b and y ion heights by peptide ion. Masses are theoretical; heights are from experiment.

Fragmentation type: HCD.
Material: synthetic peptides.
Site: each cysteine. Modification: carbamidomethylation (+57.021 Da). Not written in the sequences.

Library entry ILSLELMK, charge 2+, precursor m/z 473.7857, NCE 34
147.113 <10> (y(1))
227.175 <19> (b(2))
278.153 <26> (y(2))
314.207 <3> (b(3))
391.237 <22> (y(3))
520.280 <14> (y(4))
556.334 <3> (b(5))
633.364 <9> (y(5))
720.396 <100> (y(6))
833.480 <39> (y(7))

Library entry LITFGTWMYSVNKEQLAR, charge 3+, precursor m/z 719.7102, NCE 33
175.119 <30> (y(1))
227.175 <64> (b(2))
246.156 <9> (y(2))
328.223 <19> (b(3))
487.299 <14> (y(4))
522.793 <8> (y(9) 2+)
604.325 <24> (y(10) 2+)
616.341 <28> (y(5))
669.845 <29> (y(11) 2+)
744.436 <15> (y(6))
762.885 <31> (y(12) 2+)
813.409 <20> (y(13) 2+)
841.920 <64> (y(14) 2+)
858.479 <60> (y(7))
915.454 <34> (y(15) 2+)
965.978 <75> (y(16) 2+)
1022.520 <9> (y(17) 2+)
1044.580 <74> (y(9))
1207.643 <100> (y(10))
1338.683 <51> (y(11))
1524.763 <22> (y(12))

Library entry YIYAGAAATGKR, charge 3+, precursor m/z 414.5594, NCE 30
266.664 <7> (y(5) 2+)
277.155 <22> (b(2))
302.182 <15> (y(6) 2+)
337.701 <32> (y(7) 2+)
360.235 <2> (y(3))
366.212 <7> (y(8) 2+)
401.730 <75> (y(9) 2+)
461.283 <3> (y(4))
483.262 <100> (y(10) 2+)
532.320 <71> (y(5))
539.804 <8> (y(11) 2+)
603.357 <74> (y(6))
674.394 <56> (y(7))
731.416 <7> (y(8))
802.453 <61> (y(9))
965.516 <5> (y(10))

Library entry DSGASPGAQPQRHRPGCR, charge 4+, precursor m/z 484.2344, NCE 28
203.066 <10> (b(2))
260.088 <6> (b(3))
331.125 <5> (b(4))
418.157 <2> (b(5))
473.909 <5> (y(12) 3+)
489.224 <2> (y(4))
506.260 <92> (y(13) 3+)
535.271 <70> (y(14) 3+)
558.950 <21> (y(15) 3+)
577.957 <100> (y(16) 3+)
582.302 <1> (y(9) 2+)
606.968 <3> (y(17) 3+)
710.360 <1> (y(12) 2+)
758.887 <4> (y(13) 2+)

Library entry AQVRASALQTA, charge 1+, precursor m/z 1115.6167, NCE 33
200.103 <37> (b(2))
299.171 <10> (b(3))
319.161 <9> (y(3))
455.272 <44> (b(4))
526.310 <6> (b(5))
684.379 <10> (b(7))
797.463 <13> (b(8))
817.453 <6> (y(8))
916.521 <8> (y(9))
925.521 <13> (b(9))
1026.569 <19> (b(10))
1044.580 <100> (y(10))

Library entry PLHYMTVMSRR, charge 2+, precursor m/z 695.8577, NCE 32
175.119 <79> (y(1))
211.144 <5> (b(2))
331.220 <3> (y(2))
348.203 <46> (b(3))
440.728 <3> (y(7) 2+)
511.266 <13> (b(4))
522.260 <5> (y(8) 2+)
549.293 <6> (y(4))
590.789 <100> (y(9) 2+)
642.307 <10> (b(5))
647.331 <30> (y(10) 2+)
648.361 <7> (y(5))
743.354 <4> (b(6))
749.409 <15> (y(6))
842.423 <4> (b(7))
880.449 <20> (y(7))
973.463 <3> (b(8))
1043.512 <28> (y(8))
1180.571 <7> (y(9))
1216.597 <23> (b(10))

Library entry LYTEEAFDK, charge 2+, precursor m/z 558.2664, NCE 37
147.113 <59> (y(1))
262.140 <67> (y(2))
277.155 <24> (b(2))
409.208 <69> (y(3))
480.245 <57> (y(4))
609.288 <38> (y(5))
738.330 <29> (y(6))
839.378 <100> (y(7))
1002.441 <25> (y(8))

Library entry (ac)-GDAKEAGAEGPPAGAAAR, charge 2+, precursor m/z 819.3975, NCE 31
175.119 <29> (y(1))
215.066 <9> (b(2))
246.156 <5> (y(2))
286.103 <32> (b(3))
317.193 <7> (y(3))
388.230 <6> (y(4))
414.198 <11> (b(4))
445.252 <14> (y(5))
516.289 <5> (y(6))
543.241 <53> (b(5))
613.342 <14> (y(7))
614.278 <28> (b(6))
671.299 <6> (b(7))
676.849 <25> (y(15) 2+)
710.394 <56> (y(8))
712.368 <33> (y(16) 2+)
742.337 <5> (b(8))
767.416 <100> (y(9))
871.379 <8> (b(9))
896.458 <53> (y(10))
928.401 <5> (b(10))
967.496 <28> (y(11))
1024.517 <98> (y(12))
1095.554 <99> (y(13))
1224.597 <76> (y(14))
1352.692 <7> (y(15))

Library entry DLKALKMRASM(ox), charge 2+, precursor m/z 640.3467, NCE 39
166.053 <23> (y(1))
229.118 <19> (b(2))
253.085 <9> (y(2))
324.122 <4> (y(3))
357.213 <17> (b(3))
370.183 <8> (y(6) 2+)
426.725 <8> (y(7) 2+)
428.250 <100> (b(4))
462.244 <11> (y(8) 2+)
478.789 <4> (b(8) 2+)
480.223 <11> (y(4))
514.308 <4> (b(9) 2+)
526.291 <51> (y(9) 2+)
541.334 <17> (b(5))
557.824 <4> (b(10) 2+)
582.833 <15> (y(10) 2+)
611.264 <51> (y(5))
739.359 <68> (y(6))
852.443 <70> (y(7))
923.480 <91> (y(8))
1051.575 <11> (y(9))

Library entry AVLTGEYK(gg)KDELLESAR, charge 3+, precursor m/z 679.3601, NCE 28
171.113 <35> (b(2))
175.119 <4> (y(1))
284.197 <11> (b(3))
333.188 <8> (y(3))
385.245 <5> (b(4))
462.231 <13> (y(4))
530.785 <6> (y(9) 2+)
575.315 <20> (y(5))
651.854 <8> (y(10) 2+)
688.399 <9> (y(6))
733.386 <17> (y(11) 2+)
734.372 <5> (b(7))
797.907 <7> (y(12) 2+)
826.418 <66> (y(13) 2+)
876.942 <100> (y(14) 2+)
895.962 <7> (b(15) 2+)
932.468 <15> (y(8))
933.484 <93> (y(15) 2+)
1060.563 <10> (y(9))

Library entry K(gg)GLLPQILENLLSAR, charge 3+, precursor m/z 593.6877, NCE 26
175.119 <9> (y(1))
246.156 <5> (y(2))
333.188 <37> (y(3))
376.227 <32> (b(6) 2+)
401.725 <3> (y(7) 2+)
432.769 <49> (b(7) 2+)
446.272 <60> (y(4))
458.267 <18> (y(8) 2+)
489.311 <14> (b(8) 2+)
514.809 <5> (y(9) 2+)
526.335 <46> (b(4))
553.832 <15> (b(9) 2+)
559.356 <17> (y(5))
610.854 <16> (b(10) 2+)
623.388 <8> (b(5))
627.364 <11> (y(11) 2+)
667.396 <19> (b(11) 2+)
673.399 <67> (y(6))
751.446 <100> (b(6))
802.442 <95> (y(7))
864.530 <63> (b(7))
915.526 <58> (y(8))
977.614 <8> (b(8))
1028.610 <19> (y(9))

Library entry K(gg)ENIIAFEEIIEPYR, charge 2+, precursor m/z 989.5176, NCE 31
175.119 <6> (y(1))
338.182 <1> (y(2))
372.188 <25> (b(2))
435.235 <44> (y(3))
486.231 <21> (b(3))
564.278 <28> (y(4))
599.315 <39> (b(4))
677.362 <18> (y(5))
712.399 <31> (b(5))
783.436 <18> (b(6))
790.446 <14> (y(6))
919.488 <19> (y(7))
930.504 <6> (b(7))
1048.531 <28> (y(8))
1059.547 <4> (b(8))
1188.589 <4> (b(9))
1195.599 <51> (y(9))
1266.636 <100> (y(10))
1301.674 <3> (b(10))
1379.721 <68> (y(11))
1414.758 <2> (b(11))
1492.805 <15> (y(12))
1543.800 <2> (b(12))
1606.848 <24> (y(13))
1735.890 <4> (y(14))

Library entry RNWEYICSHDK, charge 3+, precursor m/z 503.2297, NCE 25
147.113 <4> (y(1))
262.140 <7> (y(2))
293.640 <5> (b(4) 2+)
323.634 <12> (y(5) 2+)
375.172 <7> (b(5) 2+)
380.176 <16> (y(6) 2+)
399.199 <8> (y(3))
431.714 <3> (b(6) 2+)
457.231 <16> (b(3))
461.708 <14> (y(7) 2+)
486.231 <21> (y(4))
511.729 <1> (b(7) 2+)
586.273 <76> (b(4))
623.775 <4> (b(9) 2+)
646.261 <100> (y(5))
681.288 <11> (b(10) 2+)
749.337 <86> (b(5))
759.345 <37> (y(6))
862.421 <14> (b(6))
922.409 <19> (y(7))